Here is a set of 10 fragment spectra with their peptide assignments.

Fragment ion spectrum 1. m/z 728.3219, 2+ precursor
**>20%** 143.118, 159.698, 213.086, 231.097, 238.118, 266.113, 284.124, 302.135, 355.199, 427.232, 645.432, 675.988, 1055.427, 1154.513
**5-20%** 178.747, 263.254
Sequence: ETAVSTEDDSHHK, 0.90
Error: +1.3 ppm | Bonds covered: 3 of 12 | From protein: SPARC-like protein 1 (SPARCL1, Q14515) | Protein's organism: Homo sapiens | Order taken from the database: E1-T2, S5-K13
Labelled peaks:
mz,ion
213.086,b2-H2O
231.097,b2
284.124,b3-H2O
302.135,b3
1055.427,y9
1154.513,y10

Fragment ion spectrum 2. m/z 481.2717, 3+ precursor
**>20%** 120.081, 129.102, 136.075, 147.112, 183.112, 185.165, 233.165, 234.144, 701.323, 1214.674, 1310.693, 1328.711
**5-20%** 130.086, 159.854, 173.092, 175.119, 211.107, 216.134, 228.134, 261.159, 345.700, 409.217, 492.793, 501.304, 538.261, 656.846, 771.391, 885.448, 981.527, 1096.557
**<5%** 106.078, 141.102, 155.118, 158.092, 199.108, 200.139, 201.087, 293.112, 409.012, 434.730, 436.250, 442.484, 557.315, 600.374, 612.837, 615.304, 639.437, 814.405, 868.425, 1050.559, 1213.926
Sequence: LNTEIRDVGPLSK, 0.99
Error: -0.3 ppm | Bonds covered: 9 of 12 | From protein: Ephrin type-A receptor 4 (EPHA4, P54764) | Protein's organism: Homo sapiens | Order taken from the database: R6-D7, G9-L11
Labelled peaks:
mz,ion
129.102,y1-H2O
130.086,y1-NH3
147.112,y1
200.139,a2
211.107,b2-NH3
216.134,y2-H2O
228.134,b2
234.144,y2
436.250,y8++
492.793,y9++
501.304,y5
557.315,y10++
600.374,y6
1214.674,y11
1310.693,y12-H2O
1328.711,y12

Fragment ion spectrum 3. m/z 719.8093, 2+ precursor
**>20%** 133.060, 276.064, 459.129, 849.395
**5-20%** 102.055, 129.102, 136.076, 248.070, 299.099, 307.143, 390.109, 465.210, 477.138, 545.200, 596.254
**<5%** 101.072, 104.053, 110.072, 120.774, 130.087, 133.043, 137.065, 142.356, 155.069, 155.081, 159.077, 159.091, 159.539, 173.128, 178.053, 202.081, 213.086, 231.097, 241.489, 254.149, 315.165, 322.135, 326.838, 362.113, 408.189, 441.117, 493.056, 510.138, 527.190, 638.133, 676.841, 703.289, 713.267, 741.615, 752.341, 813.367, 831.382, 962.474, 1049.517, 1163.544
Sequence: DC[Carbamidomethyl]NSLPGVMGTC[Carbamidomethyl]K, 0.99
Error: -0.7 ppm | Bonds covered: 9 of 12 | From protein: Ephrin type-A receptor 4 (EPHA4, P54764) | Protein's organism: Homo sapiens | Order taken from the database: D1-C2, G7-V8, C12-K13
Labelled peaks:
mz,ion
104.053,M immonium
129.102,y1-H2O
130.087,y1-NH3
133.043,C(cam) immonium
155.081,int(PG)
159.077,int(GT)
202.081,int(NS)
248.070,a2
254.149,int(PGV)
276.064,b2
307.143,y2
315.165,int(NSL)
362.113,a3
390.109,b3
408.189,y3
459.129,b4-H2O
465.210,y4
477.138,b4
596.254,y5
752.341,y7
831.382,y8-H2O
849.395,y8
962.474,y9
1049.517,y10
1163.544,y11

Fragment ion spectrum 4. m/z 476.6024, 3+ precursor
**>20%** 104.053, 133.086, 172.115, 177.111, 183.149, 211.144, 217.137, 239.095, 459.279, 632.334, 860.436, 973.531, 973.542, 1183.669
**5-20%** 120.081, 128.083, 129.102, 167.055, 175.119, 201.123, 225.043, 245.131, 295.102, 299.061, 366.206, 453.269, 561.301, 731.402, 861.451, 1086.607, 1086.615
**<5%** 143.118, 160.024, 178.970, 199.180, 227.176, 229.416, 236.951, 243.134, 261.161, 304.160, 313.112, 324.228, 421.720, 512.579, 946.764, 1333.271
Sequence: MLPLLEVAEKER, 0.99
Error: -0.0 ppm | Bonds covered: 9 of 11 | From protein: Olfactomedin-like protein 3 (OLFML3, Q9NRN5) | Protein's organism: Homo sapiens | Order taken from the database: M1-L2, E9-K10
Labelled peaks:
mz,ion
104.053,M immonium
175.119,y1
183.149,int(LP-CO)
199.180,int(LL-CO)
211.144,int(LP)
217.137,a2
227.176,int(LL)
243.134,int(LE)
245.131,b2
304.160,y2
324.228,int(LPL)
366.206,y6++
421.720,y7-H2O++
453.269,int(PLLE)
561.301,y4
632.334,y5
731.402,y6
860.436,y7
973.531,y8
1086.615,y9
1183.669,y10

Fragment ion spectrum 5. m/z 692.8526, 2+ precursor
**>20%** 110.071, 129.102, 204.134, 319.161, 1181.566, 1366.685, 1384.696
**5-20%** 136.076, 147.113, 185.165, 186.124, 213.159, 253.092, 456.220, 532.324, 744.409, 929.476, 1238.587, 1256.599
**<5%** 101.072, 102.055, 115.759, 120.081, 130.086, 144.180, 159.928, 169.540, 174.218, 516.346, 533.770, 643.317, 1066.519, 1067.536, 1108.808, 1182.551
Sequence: VLYRPDGQHDGK, 0.99
Error: +0.8 ppm | Bonds covered: 8 of 11 | From protein: Contactin-1 (CNTN1, Q12860) | Protein's organism: Homo sapiens | Order taken from the database: Y3-R4, P5-D6, G7-Q8
Labelled peaks:
mz,ion
101.072,Q immonium
110.071,H immonium
129.102,y1-H2O
130.086,y1-NH3
136.076,Y immonium
147.113,y1
185.165,a2
186.124,y2-H2O
204.134,y2
213.159,b2
253.092,int(HD)
319.161,y3
456.220,y4
532.324,b4
533.770,b9++
643.317,y11++
744.409,b6
929.476,b8
1181.566,b10
1238.587,b11
1384.696,parent

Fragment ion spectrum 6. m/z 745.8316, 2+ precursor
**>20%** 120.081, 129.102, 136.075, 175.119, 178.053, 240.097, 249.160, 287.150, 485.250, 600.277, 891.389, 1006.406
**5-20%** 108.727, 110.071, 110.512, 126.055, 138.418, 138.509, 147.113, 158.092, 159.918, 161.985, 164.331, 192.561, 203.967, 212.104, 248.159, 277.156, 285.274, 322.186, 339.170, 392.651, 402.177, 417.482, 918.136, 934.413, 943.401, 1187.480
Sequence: FRDEVEDDYFR, 0.99
Error: +0.9 ppm | Bonds covered: 6 of 10 | From protein: Testican-3 (SPOCK3, Q9BQ16) | Protein's organism: Homo sapiens | Order taken from the database: F1-R2, D3-E4, V5-D7
Labelled peaks:
mz,ion
120.081,F immonium
136.075,Y immonium
158.092,y1-NH3
175.119,y1
287.150,b2-NH3
322.186,y2
402.177,b3-NH3
485.250,y3
600.277,y4
891.389,b7
943.401,y7
1006.406,b8
1187.480,y9

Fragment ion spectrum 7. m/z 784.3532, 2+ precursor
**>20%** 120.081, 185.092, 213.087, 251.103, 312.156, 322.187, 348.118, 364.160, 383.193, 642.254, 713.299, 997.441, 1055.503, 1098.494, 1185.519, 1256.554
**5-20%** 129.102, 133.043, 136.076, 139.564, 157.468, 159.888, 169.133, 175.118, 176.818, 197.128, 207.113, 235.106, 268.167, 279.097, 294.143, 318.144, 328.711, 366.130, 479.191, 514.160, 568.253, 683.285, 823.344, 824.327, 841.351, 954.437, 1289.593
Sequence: DPVASTSNLDMDFR, 0.99
Error: -4.2 ppm | Bonds covered: 9 of 13 | From protein: Phospholipid transfer protein (PLTP, P55058) | Protein's organism: Homo sapiens | Order taken from the database: D1-P2, S7-L9, M11-D12
Labelled peaks:
mz,ion
120.081,F immonium
169.133,int(PV-CO)
175.118,y1
185.092,a2
197.128,int(PV)
213.087,b2
268.167,int(PVA)
294.143,b3-H2O
312.156,b3
322.187,y2
383.193,b4
568.253,y4
683.285,y5
997.441,y8
1098.494,y9
1185.519,y10
1256.554,y11

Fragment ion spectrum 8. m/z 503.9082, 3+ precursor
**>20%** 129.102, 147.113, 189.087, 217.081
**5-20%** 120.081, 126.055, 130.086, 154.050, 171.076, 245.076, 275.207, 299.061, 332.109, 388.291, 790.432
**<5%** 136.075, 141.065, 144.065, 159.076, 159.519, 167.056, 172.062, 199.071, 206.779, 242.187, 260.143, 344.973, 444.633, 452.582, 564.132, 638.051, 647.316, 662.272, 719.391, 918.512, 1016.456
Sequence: SEDEMKASEDLKK, 0.99
Error: -0.0 ppm | Bonds covered: 7 of 12 | From protein: Myoglobin (MB, P02144) | Protein's organism: Homo sapiens | Order taken from the database: S1-E2, E4-K6, S8-D10
Labelled peaks:
mz,ion
129.102,y1-H2O
130.086,y1-NH3
141.065,int(AS-H2O)
147.113,y1
159.076,int(AS)
189.087,a2
199.071,b2-H2O
217.081,b2
242.187,int(LK)
245.076,int(ED)
260.143,int(MK)
275.207,y2
332.109,b3
388.291,y3
647.316,y11++
719.391,y6
790.432,y7

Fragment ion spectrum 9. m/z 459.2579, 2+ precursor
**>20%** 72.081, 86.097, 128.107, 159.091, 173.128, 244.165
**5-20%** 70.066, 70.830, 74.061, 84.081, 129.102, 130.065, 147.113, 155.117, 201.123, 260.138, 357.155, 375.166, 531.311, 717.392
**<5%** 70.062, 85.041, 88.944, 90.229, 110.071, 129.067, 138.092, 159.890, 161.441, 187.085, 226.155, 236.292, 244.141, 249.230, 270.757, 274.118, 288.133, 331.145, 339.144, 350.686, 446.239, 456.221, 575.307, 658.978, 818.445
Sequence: VTWSTVPK, 0.99
Error: -0.6 ppm | Bonds covered: 5 of 7 | From protein: Neural cell adhesion molecule L1-like protein (CHL1, O00533) | Protein's organism: Homo sapiens | Order taken from the database: S4-V6
Labelled peaks:
mz,ion
70.066,P immonium
72.081,V immonium
74.061,T immonium
84.081,K-NH3 immonium
129.102,y1-H2O
147.113,y1
159.091,W immonium
173.128,a2
201.123,b2
226.155,y2-H2O
244.165,y2
260.138,int(TW-CO)
274.118,int(WS)
288.133,int(TW)
350.686,y6-NH3++
357.155,int(TWS-H2O)
375.166,int(TWS)
456.221,b4-H2O
531.311,y5
717.392,y6
818.445,y7

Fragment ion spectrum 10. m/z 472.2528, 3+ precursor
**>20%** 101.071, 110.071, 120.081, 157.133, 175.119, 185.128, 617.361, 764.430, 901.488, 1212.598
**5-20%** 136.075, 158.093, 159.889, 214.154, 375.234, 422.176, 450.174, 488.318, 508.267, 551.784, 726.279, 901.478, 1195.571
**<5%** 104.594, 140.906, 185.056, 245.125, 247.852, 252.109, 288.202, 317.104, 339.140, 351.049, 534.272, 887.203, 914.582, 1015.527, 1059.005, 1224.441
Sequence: ALQSNHFELSLR, 0.99
Error: +0.1 ppm | Bonds covered: 10 of 11 | From protein: Agrin (AGRN, O00468) | Protein's organism: Homo sapiens | Order taken from the database: A1-L2
Labelled peaks:
mz,ion
101.071,Q immonium
110.071,H immonium
120.081,F immonium
157.133,a2
158.093,y1-NH3
175.119,y1
185.128,b2
252.109,int(NH)
288.202,y2
339.140,int(SNH)
375.234,y3
488.318,y4
508.267,y8++
551.784,y9++
617.361,y5
764.430,y6
901.488,y7
1015.527,y8
1212.598,y10-H2O

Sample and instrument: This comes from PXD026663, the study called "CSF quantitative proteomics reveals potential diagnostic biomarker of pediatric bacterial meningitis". Sample from Homo sapiens. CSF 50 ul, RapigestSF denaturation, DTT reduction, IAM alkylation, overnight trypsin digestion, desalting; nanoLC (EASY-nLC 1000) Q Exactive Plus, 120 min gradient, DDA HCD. Proteolytic enzyme: trypsin. Fragment m/z values are singly charged equivalents where a charge could be assigned, and as recorded otherwise.